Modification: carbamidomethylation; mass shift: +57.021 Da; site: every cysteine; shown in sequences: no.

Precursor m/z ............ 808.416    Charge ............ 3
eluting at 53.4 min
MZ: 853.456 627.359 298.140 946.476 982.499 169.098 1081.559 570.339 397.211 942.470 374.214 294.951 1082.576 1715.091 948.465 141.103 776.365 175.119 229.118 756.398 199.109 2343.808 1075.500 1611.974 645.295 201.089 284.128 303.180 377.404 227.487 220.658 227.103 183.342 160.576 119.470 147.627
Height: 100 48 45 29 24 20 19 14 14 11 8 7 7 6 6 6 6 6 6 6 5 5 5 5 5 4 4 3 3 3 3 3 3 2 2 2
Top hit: GPGAGDHALGLPAEVVEPEGPVAQR
Conf.: 0.90
Also possible: none close
Molecular formula: C105H167N31O35 | Monoisotopic mass: 2422.2241 Da | Share of listed intensity explained: 82% | Backbone bonds with an ion: 11 of 24 | From protein: KIF-binding protein (KIFBP, Q96EK5) | Protein positions: 66-90 | Organism: Homo sapiens | Residues the ladder does not order: G1-L9, G10-L11, P12-V15, P21-V22
Marked peaks: 175.12 y1+, 303.18 y2+, 374.21 y3+, 570.34 y5+, 627.36 y6+, 756.40 y7+, 853.46 y8+, 982.50 y9+, 1081.56 y10+, 776.37 b9+, 946.48 b11+, 141.10 internal PA-CO, 169.10 internal PA, 199.11 internal EP-CO, 201.09 internal AE, 227.10 internal EP, 229.12 internal EV, 298.14 internal PAE, 397.21 internal PAEV

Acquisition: Sample: Homo sapiens. Tandem mass spectra were obtained by HCD.